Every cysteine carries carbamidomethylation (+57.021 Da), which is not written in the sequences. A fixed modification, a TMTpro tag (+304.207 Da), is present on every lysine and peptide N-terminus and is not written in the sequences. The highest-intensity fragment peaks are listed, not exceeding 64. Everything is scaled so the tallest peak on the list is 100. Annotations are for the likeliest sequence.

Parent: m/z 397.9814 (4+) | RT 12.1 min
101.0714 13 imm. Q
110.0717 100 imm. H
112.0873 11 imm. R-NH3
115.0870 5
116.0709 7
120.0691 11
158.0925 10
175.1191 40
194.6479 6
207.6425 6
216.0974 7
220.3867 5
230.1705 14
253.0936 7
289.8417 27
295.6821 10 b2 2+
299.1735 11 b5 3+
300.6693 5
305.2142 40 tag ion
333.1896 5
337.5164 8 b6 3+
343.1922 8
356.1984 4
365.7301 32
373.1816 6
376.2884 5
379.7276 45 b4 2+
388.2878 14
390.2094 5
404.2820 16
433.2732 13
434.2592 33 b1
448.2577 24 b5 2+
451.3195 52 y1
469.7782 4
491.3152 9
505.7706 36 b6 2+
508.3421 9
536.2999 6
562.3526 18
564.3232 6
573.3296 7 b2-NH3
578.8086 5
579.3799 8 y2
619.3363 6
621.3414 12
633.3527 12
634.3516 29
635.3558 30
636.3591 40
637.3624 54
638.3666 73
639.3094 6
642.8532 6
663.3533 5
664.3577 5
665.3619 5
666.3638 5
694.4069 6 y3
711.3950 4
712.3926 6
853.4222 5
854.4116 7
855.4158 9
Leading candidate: ERPAHDQK
ID confidence: near certain, 99%
Mods: only the fixed ones | Precursor error: -0.8 ppm | Bonds covered: 6 of 7 | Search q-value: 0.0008 | Order taken from the database: P3-A4

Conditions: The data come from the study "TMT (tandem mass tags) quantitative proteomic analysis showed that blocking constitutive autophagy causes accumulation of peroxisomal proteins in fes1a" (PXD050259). Sample from Arabidopsis thaliana. Conditions of this sample: material: seedlings; medium: MS solid medium. enzyme=trypsin. Spectra from Q Exactive HF, fragmentation method HCD.